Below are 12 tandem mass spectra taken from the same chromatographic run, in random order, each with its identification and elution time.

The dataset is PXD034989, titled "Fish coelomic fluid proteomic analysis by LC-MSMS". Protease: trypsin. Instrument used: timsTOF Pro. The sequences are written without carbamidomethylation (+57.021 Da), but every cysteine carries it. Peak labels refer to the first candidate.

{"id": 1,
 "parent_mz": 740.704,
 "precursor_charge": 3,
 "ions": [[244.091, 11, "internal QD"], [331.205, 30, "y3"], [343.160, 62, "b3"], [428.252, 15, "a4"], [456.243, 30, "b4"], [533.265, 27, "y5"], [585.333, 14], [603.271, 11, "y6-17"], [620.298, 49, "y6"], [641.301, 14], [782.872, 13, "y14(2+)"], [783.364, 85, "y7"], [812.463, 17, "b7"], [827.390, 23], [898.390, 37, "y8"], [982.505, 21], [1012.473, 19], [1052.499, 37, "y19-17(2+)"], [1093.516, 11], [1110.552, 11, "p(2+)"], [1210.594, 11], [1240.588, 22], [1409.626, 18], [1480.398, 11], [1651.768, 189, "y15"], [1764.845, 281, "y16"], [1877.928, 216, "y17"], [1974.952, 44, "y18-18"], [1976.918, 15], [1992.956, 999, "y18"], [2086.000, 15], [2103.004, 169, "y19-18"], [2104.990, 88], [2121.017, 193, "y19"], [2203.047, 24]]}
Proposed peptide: VQDILSRPQGDLDYSSDGVR [99%]
Elution time: 52.4 minutes

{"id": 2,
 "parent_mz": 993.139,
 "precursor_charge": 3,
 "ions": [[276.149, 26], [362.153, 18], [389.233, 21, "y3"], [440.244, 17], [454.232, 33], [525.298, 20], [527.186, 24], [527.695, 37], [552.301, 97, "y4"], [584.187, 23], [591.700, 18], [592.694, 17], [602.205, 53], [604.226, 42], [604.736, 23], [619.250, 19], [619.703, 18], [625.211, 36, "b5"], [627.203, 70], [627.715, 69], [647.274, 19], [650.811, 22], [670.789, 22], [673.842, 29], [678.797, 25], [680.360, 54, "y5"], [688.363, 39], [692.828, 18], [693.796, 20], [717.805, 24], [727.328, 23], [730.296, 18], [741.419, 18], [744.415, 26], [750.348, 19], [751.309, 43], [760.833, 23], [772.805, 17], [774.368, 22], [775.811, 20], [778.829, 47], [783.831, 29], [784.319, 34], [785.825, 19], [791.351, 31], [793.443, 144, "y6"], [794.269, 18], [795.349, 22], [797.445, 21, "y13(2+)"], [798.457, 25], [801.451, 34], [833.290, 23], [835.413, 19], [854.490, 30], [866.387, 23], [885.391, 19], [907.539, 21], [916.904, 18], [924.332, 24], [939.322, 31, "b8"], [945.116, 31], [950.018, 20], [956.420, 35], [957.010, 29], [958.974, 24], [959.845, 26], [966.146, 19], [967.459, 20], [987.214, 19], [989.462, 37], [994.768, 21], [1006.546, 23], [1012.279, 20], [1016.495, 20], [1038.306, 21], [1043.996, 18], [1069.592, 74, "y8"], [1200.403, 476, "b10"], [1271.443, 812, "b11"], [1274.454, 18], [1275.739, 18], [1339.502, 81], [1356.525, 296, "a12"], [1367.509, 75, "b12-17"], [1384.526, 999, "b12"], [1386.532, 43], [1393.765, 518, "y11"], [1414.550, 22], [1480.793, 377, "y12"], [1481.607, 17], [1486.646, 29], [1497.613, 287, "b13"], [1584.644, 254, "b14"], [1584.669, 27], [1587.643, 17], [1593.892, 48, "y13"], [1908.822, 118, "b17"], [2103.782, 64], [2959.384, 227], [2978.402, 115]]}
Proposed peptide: M[Oxidation]PYGCGEQNM[Oxidation]AILSPNIYILQYLEK [99%]
Elution time: 95.2 minutes

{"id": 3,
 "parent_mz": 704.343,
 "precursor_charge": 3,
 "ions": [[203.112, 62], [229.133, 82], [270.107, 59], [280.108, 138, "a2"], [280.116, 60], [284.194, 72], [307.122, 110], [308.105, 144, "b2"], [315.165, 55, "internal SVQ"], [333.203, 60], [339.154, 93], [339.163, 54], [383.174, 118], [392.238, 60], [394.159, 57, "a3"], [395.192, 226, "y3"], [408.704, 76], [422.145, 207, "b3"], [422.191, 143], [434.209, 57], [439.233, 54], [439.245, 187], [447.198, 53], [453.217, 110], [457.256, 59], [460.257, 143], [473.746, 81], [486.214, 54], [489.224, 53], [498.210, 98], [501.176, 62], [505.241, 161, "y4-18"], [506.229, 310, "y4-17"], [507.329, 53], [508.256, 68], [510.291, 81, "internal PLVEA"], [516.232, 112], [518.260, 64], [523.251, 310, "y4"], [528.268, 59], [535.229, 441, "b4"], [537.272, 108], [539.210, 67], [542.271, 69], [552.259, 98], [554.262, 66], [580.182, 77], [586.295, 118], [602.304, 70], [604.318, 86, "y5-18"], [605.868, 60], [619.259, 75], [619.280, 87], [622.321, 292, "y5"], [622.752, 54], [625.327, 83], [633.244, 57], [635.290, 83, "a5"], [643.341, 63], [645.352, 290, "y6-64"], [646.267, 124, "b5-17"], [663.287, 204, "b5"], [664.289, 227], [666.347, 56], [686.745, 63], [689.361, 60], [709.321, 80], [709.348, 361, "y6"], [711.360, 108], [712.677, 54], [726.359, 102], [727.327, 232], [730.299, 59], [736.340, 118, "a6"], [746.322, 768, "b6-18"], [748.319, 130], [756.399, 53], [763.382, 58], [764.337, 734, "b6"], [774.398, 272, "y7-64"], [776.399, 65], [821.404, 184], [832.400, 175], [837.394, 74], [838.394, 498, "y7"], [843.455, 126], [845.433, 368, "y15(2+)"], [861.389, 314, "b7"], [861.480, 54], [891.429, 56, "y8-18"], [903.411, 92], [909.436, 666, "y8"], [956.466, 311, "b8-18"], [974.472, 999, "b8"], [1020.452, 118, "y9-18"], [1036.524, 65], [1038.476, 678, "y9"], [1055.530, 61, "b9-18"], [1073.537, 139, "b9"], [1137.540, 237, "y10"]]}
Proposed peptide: CFNIQTPLVEAESVQTM[Oxidation]K [99%]
Elution time: 72.8 minutes

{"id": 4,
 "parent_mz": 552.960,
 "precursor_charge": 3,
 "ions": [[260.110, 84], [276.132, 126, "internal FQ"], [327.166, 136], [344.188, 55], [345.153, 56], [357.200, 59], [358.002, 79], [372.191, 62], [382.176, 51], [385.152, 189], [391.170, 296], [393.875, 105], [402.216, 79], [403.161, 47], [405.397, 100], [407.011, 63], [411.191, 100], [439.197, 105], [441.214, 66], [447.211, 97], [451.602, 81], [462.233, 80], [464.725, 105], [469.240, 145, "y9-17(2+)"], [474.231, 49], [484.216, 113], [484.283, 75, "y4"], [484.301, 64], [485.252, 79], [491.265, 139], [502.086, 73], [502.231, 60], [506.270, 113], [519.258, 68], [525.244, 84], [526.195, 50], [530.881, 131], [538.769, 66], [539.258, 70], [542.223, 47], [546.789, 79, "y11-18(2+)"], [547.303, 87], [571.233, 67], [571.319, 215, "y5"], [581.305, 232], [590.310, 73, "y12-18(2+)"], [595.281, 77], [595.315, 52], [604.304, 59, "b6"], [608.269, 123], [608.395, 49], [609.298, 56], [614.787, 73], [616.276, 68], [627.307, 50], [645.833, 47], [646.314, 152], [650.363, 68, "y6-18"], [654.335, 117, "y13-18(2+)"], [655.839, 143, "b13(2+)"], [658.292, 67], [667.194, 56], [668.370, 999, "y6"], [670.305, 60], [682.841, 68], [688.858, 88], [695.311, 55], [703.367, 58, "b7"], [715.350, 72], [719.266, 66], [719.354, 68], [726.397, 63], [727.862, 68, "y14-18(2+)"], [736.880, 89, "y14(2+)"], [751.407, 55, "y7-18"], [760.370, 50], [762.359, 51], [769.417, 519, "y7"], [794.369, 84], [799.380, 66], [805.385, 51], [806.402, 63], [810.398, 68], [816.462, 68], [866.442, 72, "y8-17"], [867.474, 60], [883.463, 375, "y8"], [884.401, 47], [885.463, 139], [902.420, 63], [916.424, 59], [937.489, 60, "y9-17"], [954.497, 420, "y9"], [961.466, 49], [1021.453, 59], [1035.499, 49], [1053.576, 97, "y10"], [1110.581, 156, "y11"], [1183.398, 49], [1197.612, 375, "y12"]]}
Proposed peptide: AIFQSGVANTPSHSIK [99%]
Elution time: 34.7 minutes

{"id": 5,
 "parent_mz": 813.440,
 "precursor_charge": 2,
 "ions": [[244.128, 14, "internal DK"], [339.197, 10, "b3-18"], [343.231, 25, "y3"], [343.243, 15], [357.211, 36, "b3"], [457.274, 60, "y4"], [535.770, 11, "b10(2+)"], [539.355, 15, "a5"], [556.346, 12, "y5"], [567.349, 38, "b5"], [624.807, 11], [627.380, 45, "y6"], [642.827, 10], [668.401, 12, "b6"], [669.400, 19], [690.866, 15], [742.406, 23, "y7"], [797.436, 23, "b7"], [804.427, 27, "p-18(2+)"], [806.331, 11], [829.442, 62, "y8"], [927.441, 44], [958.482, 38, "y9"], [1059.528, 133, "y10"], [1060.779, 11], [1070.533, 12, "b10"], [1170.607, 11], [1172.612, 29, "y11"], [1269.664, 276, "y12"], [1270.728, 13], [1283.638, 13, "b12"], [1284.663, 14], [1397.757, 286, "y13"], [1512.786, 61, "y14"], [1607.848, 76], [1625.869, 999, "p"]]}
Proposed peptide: LDKPITESDAVNPVK [99%]
Elution time: 34.8 minutes

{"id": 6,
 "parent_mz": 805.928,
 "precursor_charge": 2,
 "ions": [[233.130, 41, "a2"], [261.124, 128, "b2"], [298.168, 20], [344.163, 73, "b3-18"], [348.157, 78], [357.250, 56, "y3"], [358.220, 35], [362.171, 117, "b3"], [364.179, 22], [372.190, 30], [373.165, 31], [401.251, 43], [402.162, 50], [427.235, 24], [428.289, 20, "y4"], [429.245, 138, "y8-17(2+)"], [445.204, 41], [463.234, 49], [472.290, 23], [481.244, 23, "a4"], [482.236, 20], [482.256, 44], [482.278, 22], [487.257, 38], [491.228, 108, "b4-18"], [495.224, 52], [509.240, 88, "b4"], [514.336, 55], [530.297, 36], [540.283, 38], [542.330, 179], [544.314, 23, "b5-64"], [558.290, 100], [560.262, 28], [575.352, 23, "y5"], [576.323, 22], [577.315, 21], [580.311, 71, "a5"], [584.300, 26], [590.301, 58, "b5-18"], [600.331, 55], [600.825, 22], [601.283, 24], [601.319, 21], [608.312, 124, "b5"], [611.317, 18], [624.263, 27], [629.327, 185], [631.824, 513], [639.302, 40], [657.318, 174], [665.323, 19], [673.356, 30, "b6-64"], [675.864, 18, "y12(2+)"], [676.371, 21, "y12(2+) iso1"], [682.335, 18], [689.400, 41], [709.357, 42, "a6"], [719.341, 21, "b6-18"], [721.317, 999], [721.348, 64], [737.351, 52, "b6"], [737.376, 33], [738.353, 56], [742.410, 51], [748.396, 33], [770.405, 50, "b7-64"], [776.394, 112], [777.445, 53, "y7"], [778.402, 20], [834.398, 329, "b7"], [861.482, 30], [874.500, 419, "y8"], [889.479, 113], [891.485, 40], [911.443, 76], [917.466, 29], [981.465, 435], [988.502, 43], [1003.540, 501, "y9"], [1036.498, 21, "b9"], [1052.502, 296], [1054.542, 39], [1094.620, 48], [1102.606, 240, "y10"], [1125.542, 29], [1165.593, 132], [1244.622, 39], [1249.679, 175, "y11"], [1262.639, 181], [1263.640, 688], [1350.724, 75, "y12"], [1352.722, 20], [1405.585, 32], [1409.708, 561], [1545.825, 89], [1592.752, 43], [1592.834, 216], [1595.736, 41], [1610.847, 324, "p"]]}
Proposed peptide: M[Oxidation]LTFVEPTTFAPLK [99%]
Elution time: 78.5 minutes

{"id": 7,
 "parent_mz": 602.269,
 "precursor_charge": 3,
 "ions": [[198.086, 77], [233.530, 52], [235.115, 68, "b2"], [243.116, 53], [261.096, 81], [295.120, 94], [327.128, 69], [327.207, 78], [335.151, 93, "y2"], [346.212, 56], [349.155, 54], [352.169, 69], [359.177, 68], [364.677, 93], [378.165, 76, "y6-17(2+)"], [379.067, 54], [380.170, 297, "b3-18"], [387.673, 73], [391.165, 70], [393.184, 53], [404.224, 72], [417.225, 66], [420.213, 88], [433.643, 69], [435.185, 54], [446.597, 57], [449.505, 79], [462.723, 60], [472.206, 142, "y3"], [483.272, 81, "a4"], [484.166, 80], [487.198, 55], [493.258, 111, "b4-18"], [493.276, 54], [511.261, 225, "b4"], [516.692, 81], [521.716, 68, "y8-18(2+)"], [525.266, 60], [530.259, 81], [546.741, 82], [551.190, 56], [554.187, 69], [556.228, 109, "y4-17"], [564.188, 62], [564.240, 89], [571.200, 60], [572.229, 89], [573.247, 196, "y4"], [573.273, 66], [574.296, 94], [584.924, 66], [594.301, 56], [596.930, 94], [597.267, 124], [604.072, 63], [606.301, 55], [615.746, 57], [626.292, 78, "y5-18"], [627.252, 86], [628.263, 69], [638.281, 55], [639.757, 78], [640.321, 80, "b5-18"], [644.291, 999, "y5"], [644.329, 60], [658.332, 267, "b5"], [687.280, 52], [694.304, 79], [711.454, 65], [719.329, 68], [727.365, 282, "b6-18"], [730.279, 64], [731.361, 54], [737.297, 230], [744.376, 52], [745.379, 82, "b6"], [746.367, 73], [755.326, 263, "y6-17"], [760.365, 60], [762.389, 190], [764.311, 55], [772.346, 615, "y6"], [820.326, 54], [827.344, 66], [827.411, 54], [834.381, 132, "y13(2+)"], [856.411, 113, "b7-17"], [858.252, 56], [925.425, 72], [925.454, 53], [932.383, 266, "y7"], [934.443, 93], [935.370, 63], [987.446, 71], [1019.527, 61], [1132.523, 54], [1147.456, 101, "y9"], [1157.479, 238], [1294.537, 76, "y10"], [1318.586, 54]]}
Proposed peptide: HPYLFSQCQATHCR [99%]
Elution time: 20.3 minutes

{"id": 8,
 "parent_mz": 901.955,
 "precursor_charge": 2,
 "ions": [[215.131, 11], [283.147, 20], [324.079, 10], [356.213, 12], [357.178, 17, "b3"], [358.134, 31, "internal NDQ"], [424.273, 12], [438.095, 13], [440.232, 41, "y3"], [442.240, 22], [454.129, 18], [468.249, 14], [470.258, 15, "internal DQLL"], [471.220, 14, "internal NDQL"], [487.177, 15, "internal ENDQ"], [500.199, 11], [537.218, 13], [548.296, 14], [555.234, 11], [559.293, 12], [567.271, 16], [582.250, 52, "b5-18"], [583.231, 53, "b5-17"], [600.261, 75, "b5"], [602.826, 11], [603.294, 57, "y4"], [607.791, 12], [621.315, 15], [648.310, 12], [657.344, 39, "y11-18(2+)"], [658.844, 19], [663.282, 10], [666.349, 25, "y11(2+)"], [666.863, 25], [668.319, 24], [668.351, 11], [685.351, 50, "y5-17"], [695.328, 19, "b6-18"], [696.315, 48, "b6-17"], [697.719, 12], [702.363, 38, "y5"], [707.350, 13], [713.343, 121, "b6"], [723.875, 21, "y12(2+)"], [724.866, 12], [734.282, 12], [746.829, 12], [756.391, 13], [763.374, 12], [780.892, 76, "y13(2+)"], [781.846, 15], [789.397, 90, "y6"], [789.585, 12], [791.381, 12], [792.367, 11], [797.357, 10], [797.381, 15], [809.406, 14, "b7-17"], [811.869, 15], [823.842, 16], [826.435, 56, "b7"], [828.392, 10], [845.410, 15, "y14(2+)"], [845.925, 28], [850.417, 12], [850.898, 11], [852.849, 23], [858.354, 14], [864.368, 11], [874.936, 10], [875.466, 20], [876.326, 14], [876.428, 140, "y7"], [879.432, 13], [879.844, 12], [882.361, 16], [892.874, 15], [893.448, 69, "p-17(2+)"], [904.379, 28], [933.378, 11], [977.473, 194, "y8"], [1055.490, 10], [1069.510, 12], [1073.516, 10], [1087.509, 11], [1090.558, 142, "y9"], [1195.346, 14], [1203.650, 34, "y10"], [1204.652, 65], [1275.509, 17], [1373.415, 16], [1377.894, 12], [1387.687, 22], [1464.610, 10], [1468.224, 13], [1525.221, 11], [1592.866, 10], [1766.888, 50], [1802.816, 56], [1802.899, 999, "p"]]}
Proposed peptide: IENDQLLTSSVYQHR [99%]
Elution time: 43.7 minutes

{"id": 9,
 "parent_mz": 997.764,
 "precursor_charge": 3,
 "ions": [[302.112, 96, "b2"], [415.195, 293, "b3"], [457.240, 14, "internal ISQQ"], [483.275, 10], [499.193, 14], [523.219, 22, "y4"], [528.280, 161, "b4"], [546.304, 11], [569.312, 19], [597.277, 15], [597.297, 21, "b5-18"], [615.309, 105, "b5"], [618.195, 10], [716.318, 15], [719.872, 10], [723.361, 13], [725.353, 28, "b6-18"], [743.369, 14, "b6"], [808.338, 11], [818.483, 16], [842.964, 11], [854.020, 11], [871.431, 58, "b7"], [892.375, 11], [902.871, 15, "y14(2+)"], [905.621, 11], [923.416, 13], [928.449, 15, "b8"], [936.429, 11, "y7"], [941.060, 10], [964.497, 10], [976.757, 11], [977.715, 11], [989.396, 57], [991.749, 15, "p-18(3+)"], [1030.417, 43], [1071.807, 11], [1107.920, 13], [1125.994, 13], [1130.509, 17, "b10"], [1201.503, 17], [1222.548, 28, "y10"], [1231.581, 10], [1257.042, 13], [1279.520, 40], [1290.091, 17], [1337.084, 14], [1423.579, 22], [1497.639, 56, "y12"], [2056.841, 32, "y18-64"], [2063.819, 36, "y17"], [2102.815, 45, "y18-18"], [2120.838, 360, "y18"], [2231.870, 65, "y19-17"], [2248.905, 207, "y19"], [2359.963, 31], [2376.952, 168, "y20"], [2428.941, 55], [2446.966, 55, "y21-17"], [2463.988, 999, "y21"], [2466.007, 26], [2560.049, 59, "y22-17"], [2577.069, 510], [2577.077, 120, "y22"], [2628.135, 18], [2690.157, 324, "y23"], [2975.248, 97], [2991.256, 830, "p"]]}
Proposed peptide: DWLISQQGSDGCFM[Oxidation]QQGTLYHNDM[Oxidation]K [99%]
Elution time: 64.5 minutes

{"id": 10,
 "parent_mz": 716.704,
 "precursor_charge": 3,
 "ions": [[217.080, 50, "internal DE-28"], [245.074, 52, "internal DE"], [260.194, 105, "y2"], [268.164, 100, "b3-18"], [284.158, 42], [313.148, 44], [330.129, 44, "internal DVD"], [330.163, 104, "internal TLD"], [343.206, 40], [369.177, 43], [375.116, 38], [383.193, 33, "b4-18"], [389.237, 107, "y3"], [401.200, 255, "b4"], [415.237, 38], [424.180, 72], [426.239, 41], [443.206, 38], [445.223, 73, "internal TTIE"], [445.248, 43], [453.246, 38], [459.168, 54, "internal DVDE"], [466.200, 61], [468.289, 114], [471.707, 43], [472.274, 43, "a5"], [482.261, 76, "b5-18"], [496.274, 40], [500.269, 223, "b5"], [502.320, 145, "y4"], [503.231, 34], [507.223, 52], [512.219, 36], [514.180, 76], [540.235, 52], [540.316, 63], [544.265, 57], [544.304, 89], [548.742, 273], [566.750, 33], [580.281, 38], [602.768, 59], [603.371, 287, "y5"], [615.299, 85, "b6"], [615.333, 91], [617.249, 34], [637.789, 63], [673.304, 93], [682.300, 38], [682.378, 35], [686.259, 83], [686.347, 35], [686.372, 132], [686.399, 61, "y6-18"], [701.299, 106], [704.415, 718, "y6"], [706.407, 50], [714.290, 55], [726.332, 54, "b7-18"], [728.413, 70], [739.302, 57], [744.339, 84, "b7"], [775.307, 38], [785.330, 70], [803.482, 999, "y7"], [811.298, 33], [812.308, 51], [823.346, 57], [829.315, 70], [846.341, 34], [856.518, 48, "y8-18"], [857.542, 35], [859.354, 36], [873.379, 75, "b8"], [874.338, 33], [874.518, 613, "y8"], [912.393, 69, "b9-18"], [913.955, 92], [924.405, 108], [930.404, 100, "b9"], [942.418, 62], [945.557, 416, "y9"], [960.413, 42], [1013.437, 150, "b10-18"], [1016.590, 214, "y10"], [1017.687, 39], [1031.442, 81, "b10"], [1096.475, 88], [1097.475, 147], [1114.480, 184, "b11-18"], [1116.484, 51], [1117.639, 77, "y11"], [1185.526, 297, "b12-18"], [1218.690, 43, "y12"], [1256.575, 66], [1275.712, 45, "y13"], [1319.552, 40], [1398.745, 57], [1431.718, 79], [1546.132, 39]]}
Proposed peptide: ATLDVDEEGTTAAAVTTIEIK [99%]
Elution time: 72.8 minutes

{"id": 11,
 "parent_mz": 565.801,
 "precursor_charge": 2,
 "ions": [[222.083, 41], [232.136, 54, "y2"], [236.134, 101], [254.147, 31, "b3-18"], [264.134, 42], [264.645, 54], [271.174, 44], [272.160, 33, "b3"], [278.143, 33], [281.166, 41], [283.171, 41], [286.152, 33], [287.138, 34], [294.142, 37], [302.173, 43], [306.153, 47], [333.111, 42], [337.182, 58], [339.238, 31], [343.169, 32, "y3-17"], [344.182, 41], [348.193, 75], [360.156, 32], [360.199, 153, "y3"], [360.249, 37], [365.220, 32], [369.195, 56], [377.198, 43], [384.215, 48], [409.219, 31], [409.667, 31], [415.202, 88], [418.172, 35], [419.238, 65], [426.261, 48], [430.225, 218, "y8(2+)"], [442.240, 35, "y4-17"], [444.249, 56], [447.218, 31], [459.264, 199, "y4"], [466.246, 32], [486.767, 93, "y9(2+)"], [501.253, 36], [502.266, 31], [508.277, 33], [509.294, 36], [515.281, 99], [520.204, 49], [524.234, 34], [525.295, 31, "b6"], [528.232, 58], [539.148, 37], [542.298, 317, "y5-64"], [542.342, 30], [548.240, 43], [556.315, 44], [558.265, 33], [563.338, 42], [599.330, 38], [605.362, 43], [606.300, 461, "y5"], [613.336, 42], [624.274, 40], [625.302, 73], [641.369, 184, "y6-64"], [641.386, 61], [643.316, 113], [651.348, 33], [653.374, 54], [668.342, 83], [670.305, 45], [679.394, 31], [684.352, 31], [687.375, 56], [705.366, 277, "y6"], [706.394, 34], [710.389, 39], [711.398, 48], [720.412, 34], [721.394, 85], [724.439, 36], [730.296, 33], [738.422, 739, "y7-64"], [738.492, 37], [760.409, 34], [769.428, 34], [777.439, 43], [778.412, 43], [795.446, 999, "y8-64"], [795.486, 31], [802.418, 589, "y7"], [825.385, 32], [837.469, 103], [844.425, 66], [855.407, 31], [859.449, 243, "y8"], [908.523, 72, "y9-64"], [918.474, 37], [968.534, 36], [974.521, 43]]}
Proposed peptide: ASLGPVM[Oxidation]VQGR [99%]
Elution time: 33.4 minutes

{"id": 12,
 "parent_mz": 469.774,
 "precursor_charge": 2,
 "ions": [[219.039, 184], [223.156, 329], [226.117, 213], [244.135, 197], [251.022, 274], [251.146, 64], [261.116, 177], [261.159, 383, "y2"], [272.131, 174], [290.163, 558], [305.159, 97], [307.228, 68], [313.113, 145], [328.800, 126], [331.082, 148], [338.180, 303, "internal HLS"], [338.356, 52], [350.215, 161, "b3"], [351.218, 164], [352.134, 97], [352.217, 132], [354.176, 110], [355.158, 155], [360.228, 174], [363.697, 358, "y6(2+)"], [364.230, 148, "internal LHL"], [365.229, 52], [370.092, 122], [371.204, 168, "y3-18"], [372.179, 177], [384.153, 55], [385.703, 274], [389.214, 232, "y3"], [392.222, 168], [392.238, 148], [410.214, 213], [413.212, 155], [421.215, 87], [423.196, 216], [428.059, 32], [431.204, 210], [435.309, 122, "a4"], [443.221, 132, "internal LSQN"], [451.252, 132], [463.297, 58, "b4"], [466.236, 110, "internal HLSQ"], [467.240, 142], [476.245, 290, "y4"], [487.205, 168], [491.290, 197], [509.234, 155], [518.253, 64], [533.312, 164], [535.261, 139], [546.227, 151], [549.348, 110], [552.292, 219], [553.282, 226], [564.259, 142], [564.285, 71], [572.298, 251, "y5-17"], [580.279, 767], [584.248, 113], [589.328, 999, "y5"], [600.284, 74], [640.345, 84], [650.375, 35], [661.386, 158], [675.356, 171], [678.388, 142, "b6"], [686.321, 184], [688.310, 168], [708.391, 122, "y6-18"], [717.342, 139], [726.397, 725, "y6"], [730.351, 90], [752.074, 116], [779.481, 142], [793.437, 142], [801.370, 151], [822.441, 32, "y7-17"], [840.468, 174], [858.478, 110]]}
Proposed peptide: VLHLSQNK [98%]
Elution time: 0.9 minutes